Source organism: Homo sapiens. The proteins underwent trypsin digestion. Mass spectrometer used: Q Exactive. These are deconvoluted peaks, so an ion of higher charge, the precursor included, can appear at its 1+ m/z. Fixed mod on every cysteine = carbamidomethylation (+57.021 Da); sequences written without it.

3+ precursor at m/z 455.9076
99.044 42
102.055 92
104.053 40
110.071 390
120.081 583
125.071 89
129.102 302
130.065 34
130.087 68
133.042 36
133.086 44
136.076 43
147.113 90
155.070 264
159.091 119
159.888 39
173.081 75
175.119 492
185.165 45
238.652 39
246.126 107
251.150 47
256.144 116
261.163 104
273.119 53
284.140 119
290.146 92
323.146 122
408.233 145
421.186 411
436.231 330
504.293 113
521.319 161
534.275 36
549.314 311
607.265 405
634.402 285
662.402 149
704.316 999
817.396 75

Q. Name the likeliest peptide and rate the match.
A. {"LGQHLLPWMDR": 0.99}

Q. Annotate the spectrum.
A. 104.053: M immonium | 110.071: H immonium | 159.091: W immonium | 175.119: y1 | 251.150: internal HL | 256.144: internal PW-CO | 273.119: y2-NH3 | 284.140: internal PW | 290.146: y2 | 323.146: internal GQH | 408.233: a4 | 421.186: y3 | 436.231: b4 | 521.319: a5 | 534.275: y8(2+) | 549.314: b5 | 607.265: y4 | 634.402: a6 | 662.402: b6 | 704.316: y5 | 817.396: y6

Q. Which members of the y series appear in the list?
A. y1, y2, y3, y4, y5, y6 and y8.